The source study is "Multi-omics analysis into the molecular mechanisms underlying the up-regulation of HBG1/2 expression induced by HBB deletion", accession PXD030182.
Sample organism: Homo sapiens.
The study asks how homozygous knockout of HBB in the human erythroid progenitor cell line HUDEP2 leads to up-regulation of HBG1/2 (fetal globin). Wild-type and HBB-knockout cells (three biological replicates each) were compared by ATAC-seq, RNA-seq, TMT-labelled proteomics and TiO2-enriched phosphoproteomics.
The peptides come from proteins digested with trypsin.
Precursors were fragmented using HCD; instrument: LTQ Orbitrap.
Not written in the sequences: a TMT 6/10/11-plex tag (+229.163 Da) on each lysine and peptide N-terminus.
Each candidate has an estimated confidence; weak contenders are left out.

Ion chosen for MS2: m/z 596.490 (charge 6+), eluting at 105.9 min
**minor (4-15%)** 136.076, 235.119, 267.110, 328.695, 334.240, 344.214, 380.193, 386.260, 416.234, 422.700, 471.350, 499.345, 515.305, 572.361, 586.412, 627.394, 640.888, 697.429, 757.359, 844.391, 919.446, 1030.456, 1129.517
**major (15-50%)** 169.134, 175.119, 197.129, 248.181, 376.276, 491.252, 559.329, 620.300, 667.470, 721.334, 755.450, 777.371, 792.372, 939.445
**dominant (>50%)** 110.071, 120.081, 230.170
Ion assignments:
mz,ion
110.071,immonium H
120.081,immonium F
169.134,int(PV-CO)
175.119,y1
197.129,int(PV)
230.170,whole tag
235.119,int(PH)
267.110,int(EH)
344.214,b1
380.193,int(HLE)
422.700,y7++
471.350,int(LK)
620.300,y5
667.470,int(PVLK)
721.334,b4
757.359,y6
792.372,b5
844.391,y7
919.446,y16-H2O++
939.445,b6
1030.456,y9
1129.517,y10
Best candidate: NFDDAFLPVLKPHLEHLVADSHESTQR
Probability: 90%
Formula: C155[13C]8H251N41[15N]2O47 | Explained intensity: 69% | Cleavages seen: 10 of 26 | Protein: Proteasome activator complex subunit 4 (PSME4, Q14997) | Position in protein: 1351-1377 | Species: Homo sapiens